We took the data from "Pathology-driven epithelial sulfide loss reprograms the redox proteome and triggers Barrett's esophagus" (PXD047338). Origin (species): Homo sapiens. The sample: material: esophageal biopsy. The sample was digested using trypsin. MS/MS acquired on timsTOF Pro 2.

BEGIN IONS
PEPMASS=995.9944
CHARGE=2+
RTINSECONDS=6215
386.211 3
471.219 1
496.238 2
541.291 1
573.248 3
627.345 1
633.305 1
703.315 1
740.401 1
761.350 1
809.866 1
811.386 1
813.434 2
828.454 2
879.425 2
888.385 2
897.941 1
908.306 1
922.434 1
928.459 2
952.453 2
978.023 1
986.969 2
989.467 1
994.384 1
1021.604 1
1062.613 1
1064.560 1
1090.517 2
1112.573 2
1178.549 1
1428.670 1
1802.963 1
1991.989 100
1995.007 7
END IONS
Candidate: GLTVQQWDALYTDLPN[Deamidated]R
Assignment confidence: speculative, 25%
Precursor neutral mass: 1989.974 Da
Ions assigned: 627.345 (b_6) | 813.434 (b_7) | 879.425 (y_7) | 928.459 (b_8) | 1112.573 (b_10) | 1178.549 (y_10)